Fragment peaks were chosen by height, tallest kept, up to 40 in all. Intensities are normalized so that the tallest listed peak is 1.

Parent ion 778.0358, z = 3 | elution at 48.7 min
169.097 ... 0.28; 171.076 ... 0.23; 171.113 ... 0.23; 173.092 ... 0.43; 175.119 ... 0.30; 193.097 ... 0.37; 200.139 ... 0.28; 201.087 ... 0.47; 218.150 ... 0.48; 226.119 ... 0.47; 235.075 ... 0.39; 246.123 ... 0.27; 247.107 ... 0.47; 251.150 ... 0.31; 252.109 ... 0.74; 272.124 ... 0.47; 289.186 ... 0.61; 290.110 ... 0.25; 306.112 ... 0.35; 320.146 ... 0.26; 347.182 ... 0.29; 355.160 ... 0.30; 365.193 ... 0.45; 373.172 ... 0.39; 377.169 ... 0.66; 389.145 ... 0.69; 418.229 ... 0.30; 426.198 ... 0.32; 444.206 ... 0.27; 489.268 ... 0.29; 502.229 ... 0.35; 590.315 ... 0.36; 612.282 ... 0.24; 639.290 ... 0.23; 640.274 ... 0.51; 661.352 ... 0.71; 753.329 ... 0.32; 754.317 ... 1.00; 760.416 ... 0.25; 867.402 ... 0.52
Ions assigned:
171.113,int(AV)
173.092,int(AT)
200.139,y2-H2O
201.087,int(AE)
218.150,y2
235.075,int(SM(+15.99))
251.150,int(IH)
252.109,int(HN)
272.124,int(AEA)
289.186,y3
306.112,int(SM(+15.99)A)
320.146,b5-H2O^2+
365.193,int(IHN)
373.172,int(ATAE)
377.169,b6-H2O^2+
389.145,b3-H2O
418.229,y4
489.268,y5
502.229,b4-H2O
590.315,y6
639.290,b5-H2O
640.274,b5-NH3
661.352,y7
753.329,b6-H2O
754.317,b6-NH3
760.416,y8
867.402,b7-NH3
First choice: QYDIHNLYGYSM(+15.99)AVATAEAAK (fairly confident)
Modified residues: oxidation on M12
Molecular formula: C103H154N26O34S
Protein's organism: Homo sapiens
Neutral mass: 2331.086 Da
Stretches of unproven order: Q1-A13, A20-K21

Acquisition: This sample is of Homo sapiens origin. The enzyme used for digestion was trypsin. The peptide ions were fragmented by HCD.